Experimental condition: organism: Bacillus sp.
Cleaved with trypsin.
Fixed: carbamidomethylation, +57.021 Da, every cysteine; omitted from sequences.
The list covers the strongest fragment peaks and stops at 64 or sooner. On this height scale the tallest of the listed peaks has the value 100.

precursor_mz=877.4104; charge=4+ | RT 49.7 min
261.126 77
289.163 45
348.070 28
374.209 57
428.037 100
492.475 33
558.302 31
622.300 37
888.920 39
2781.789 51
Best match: M(ox)ILTDGKPEIDDDTGLVSYHDQQGNAM(ox)QINR (60%)
Measured neutral mass: 3505.612 Da
Annotation: 261.126 -> b2, 289.163 -> y2, 374.209 -> b3, 888.920 -> y15^2+